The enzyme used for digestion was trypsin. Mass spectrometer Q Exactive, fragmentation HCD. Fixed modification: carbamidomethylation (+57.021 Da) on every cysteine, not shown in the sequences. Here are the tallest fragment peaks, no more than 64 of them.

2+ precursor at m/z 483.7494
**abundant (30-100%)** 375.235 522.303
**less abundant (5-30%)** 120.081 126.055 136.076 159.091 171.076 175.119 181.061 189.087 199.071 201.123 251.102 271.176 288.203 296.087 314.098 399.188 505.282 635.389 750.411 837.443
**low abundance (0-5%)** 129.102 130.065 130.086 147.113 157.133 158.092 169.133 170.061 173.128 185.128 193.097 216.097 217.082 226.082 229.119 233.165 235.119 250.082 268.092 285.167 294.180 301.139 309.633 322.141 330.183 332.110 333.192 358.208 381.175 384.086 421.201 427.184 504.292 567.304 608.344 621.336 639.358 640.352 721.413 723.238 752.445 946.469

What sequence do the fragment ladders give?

Taking the precursor at m/z 483.7494 with its charge of 2+, we get a neutral mass of 965.484 Da.

y ladder, starting at 19.018 for water plus a proton, read from the C-terminus:
y1 175.119: +156.101 = R
y2 288.203: +113.084 = L/I
y3 375.235: +87.032 = S
y4 522.303: +147.068 = F
y5 635.389: +113.086 = L/I
y6 750.411: +115.022 = D
y7 837.443: +87.032 = S
Intact peptide (MH+) less the final y ion: 129.05 = E

In the b series, reading runs from the N-terminus and begins at a proton (1.007):
b2 217.082: +216.075 = a gap (could be D + T, or E + S, in either order)
b3 332.110: +115.028 = D

Peptide matched to the spectrum: ESDIFSIR, computed mass 965.482 Da. The masses do not tell L from I, so that choice is not read from the ladders.

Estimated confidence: secure, 99%
Fragment ions: immonium F at 120.08; y1-NH3 at 158.09; internal-SI-CO at 173.13; y1 at 175.12; a2 at 189.09; b2-H2O at 199.07; internal-SI at 201.12; b2 at 217.08; internal-DI at 229.12; y2-NH3 at 271.18; y2 at 288.20; b3-H2O at 314.10; b3 at 332.11; y3-NH3 at 358.21; y3 at 375.24; b4-H2O at 427.18; y4-H2O at 504.29; y4-NH3 at 505.28; y4 at 522.30; y5 at 635.39; y6 at 750.41; y7 at 837.44